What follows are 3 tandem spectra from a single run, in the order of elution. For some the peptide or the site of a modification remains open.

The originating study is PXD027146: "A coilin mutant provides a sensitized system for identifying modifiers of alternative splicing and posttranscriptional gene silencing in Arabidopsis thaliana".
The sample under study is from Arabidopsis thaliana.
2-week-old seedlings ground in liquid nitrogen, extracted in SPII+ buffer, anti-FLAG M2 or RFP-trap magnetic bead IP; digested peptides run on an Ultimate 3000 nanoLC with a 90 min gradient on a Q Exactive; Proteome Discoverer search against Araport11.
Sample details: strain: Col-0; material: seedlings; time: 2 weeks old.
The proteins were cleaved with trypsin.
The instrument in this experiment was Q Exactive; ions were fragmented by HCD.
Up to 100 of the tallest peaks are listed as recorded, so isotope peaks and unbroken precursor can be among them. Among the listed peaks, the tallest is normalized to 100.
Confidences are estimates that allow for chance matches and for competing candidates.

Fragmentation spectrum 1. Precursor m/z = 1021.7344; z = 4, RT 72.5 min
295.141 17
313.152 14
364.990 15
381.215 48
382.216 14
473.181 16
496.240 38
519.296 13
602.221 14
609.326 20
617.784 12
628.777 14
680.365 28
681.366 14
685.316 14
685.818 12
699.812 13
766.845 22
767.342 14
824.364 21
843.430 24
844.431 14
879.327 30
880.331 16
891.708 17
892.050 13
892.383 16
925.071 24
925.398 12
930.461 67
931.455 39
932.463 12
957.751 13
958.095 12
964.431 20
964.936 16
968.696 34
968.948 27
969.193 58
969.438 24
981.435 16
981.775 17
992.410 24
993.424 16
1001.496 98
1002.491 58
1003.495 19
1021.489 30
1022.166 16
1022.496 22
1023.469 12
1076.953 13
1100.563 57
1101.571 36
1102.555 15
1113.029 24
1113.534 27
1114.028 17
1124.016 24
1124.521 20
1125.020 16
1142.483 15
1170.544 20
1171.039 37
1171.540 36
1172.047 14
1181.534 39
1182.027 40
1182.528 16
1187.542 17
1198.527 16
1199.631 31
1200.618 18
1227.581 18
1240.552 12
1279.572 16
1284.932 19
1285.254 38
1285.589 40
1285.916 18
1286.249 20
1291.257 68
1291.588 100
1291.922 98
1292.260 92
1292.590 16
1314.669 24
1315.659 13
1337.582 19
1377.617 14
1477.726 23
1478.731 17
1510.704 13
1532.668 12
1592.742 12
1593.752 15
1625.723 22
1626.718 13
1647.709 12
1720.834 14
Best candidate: VIPSQC[+57.0215]ENYIKNYIHGGQFDKDYDVVASYAIDYAK, probability 75%
Peak labels: 381.215 [y3]; 496.240 [y4]; 609.326 [y5]; 680.365 [y6]; 843.430 [y7]; 930.461 [y8]; 1001.496 [y9]; 1100.563 [y10]; 1199.631 [y11]; 1314.669 [y12]; 1477.726 [y13]; 1592.742 [y14]; 1720.834 [y15]; 1113.029 [y20(2+)]; 1181.534 [y21(2+)]; 1291.257 [y33(3+)]; 1187.542 [b10-17]; 295.141 [internal-PSQ-18]; 313.152 [internal-PSQ]; 473.181 [internal-PSQC[+57.0215]]; 519.296 [internal-NYIK]; 602.221 [internal-PSQC[+57.0215]E]; 382.216 [y3 M+1]; 681.366 [y6 M+1]; 844.431 [y7 M+1]; 1002.491 [y9 M+1]; 1003.495 [y9 M+2]; 1101.571 [y10 M+1]; 1113.534 [y20(2+) M+1]; 1114.028 [y20(2+) M+2]; 1182.027 [y21(2+) M+1]; 1182.528 [y21(2+) M+2]; 1291.588 [y33(3+) M+1]; 1291.922 [y33(3+) M+2]; 1292.260 [y33(3+) M+3]; 1478.731 [y13 M+1]; 1593.752 [y14 M+1]

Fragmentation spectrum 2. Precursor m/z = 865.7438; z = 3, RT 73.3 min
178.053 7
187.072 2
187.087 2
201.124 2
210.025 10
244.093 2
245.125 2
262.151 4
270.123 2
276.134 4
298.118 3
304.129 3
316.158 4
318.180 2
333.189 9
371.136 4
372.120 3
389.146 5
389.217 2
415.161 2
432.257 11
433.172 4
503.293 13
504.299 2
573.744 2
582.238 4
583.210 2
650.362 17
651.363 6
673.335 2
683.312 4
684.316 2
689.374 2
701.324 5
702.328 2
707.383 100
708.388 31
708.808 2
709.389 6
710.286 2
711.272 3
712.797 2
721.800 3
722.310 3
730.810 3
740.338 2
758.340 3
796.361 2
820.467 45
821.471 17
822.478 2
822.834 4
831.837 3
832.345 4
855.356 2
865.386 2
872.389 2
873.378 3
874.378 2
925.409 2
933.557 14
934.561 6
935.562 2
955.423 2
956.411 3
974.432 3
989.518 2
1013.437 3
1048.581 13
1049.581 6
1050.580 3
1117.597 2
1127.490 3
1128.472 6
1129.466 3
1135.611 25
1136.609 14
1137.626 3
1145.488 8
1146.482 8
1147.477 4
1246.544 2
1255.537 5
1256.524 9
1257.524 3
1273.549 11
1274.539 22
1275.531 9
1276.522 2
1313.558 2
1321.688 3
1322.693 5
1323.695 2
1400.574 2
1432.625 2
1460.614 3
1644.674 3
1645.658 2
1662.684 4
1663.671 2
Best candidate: EGYTIHGNTGDQ[+0.9840]WSDLLGFAVASR, probability 45%; EGYTIHGN[+0.9840]TGDQWSDLLGFAVASR, probability 35%; EGYTIHGNTGDQWSDLLGFAVASR via the M+1 peak, probability 15%
Peak labels under the best match: 262.151 [y2]; 333.189 [y3]; 432.257 [y4]; 503.293 [y5]; 650.362 [y6]; 707.383 [y7]; 820.467 [y8]; 933.557 [y9]; 1048.581 [y10]; 1135.611 [y11]; 1321.688 [y12]; 187.072 [b2]; 701.324 [b6]; 758.340 [b7]; 872.389 [b8]; 1145.488 [b11]; 1274.539 [b12]; 1460.614 [b13]; 730.810 [b13(2+)]; 1662.684 [b15]; 831.837 [b15(2+)]; 245.125 [y2-17]; 316.158 [y3-17]; 689.374 [y7-18]; 1117.597 [y11-18]; 433.172 [b4-18]; 683.312 [b6-18]; 740.338 [b7-18]; 855.356 [b8-17]; 955.423 [b9-18]; 956.411 [b9-17]; 1013.437 [b10-17]; 1127.490 [b11-18]; 1128.472 [b11-17]; 1256.524 [b12-18]; 721.800 [b13-18(2+)]; 1644.674 [b15-18]; 822.834 [b15-18(2+)]; 673.335 [a6]; 276.134 [internal-GFA]; 318.180 [internal-LGF]; 371.136 [internal-WSD-18]; 389.146 [internal-WSD]; 389.217 [internal-LGFA]; 504.299 [y5 M+1]; 651.363 [y6 M+1]; 684.316 [b6-18 M+1]; 702.328 [b6 M+1]; 708.388 [y7 M+1]; 709.389 [y7 M+2]; 821.471 [y8 M+1]; 822.478 [y8 M+2]; 832.345 [b15(2+) M+1]; 934.561 [y9 M+1]; 935.562 [y9 M+2]; 1049.581 [y10 M+1]; 1050.580 [y10 M+2]; 1129.466 [b11-17 M+1]; 1136.609 [y11 M+1]; 1146.482 [b11 M+1]; 1147.477 [b11 M+2]; 1257.524 [b12-18 M+1]; 1275.531 [b12 M+1]; 1322.693 [y12 M+1]; 1323.695 [y12 M+2]

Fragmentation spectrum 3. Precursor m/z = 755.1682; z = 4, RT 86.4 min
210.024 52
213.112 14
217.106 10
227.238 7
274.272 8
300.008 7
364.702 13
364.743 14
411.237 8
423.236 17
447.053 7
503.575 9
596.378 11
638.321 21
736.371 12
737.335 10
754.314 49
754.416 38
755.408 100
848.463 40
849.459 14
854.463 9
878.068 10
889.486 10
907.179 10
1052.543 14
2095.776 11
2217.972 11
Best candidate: IGLAGLAVMGQNLALNIADKGFPISVYNR via the M+2 peak, probability 55%
Peak labels: 638.321 [y5]; 848.463 [y7]; 1052.543 [y9]; 889.486 [y16(2+)]; 596.378 [b7]; 849.459 [y7 M+1]